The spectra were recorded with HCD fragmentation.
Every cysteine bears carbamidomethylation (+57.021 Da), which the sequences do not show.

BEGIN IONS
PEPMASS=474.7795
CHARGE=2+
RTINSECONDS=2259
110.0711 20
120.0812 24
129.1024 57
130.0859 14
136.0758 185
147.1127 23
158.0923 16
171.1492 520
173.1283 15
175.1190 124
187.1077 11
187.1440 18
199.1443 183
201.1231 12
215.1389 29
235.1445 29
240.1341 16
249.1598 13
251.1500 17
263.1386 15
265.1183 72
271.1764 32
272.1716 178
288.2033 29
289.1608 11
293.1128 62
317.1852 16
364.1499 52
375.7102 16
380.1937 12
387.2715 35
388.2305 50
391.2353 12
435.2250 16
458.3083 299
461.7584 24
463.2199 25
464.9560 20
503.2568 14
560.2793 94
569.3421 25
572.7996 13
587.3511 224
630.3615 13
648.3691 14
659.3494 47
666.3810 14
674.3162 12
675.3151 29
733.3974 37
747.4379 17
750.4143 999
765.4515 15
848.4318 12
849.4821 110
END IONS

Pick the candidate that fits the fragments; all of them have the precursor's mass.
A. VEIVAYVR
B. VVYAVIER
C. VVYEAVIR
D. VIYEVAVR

The peptide is VVYEAVIR (C).

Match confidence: 99%
Fragment annotation: 175.1190 [y1]; 288.2033 [y2]; 387.2715 [y3]; 458.3083 [y4]; 587.3511 [y5]; 750.4143 [y6]; 375.7102 [y6(2+)]; 849.4821 [y7]; 199.1443 [b2]; 158.0923 [y1-17]; 271.1764 [y2-17]; 569.3421 [y5-18]; 171.1492 [a2]; 235.1445 [int(VY-28)]; 263.1386 [int(VY)]; 265.1183 [int(YE-28)]; 293.1128 [int(YE)]; 364.1499 [int(YEA)]; 463.2199 [int(VYEA)]; 136.0758 [imm. Y]